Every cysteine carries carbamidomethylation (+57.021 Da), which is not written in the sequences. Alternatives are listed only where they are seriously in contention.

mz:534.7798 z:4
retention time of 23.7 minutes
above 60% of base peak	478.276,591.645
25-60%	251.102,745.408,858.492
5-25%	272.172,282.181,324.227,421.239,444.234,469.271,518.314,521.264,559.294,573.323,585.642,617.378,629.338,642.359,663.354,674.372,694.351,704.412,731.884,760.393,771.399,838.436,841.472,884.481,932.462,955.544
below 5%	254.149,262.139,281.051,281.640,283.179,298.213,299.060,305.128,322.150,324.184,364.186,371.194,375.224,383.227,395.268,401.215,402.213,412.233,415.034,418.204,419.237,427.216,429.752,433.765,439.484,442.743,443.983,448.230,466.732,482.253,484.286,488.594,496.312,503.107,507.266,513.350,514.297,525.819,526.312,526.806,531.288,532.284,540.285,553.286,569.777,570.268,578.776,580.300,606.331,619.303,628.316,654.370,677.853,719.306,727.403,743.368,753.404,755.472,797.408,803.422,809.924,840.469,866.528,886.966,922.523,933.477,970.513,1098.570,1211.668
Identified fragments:
| m/z | ion |
|---|---|
| 591.65 | y16+++ |
| 251.10 | b2+ |
| 704.41 | y6+ |
| 760.39 | y13++ |
| 838.44 | y15++ |
| 559.29 | y15+++ |
| 421.24 | y7++ |
| 518.31 | y4+ |
| 617.38 | y5+ |
| 841.47 | y7+ |
| 629.34 | y17+++ |
| 663.35 | y11++ |
| 731.88 | y12++ |
| 444.23 | y16++++ M+1 |
| 443.98 | y16++++ |
| 540.29 | y14+++ |
| 402.21 | y3-NH3+ |
| 254.15 | int PGV |
| 886.97 | y16++ |
| 970.51 | y8+ |
| 507.27 | y13+++ |
| 1098.57 | y9+ |
| 448.23 | int PGVGH |
| 419.24 | y3+ |
| 809.92 | y14++ |
| 364.19 | b3+ |
| 412.23 | y7-H2O++ |
| 606.33 | y10++ |
| 1211.67 | y10+ |
| 371.19 | int LQE |
Best hit: SYIPGVGHNLQEHSVVMIR (prob. 99%)
Modified residues: none
Mass error: -2.1 ppm
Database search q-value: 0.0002
Source protein: Small ribosomal subunit protein uS12 (rpsL, Q1D779)
Residues: 65-83
Taxon: Myxococcus xanthus
Precursor neutral mass: 2135.090 Da
Order taken from the database: S1-Y2, M17-R19

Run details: Species of origin: Myxococcus xanthus DK 1622. The sample: strain: DK1622 background; material: cells. Protease: trypsin. The spectra come from Orbitrap Exploris 480, and fragmentation was by HCD.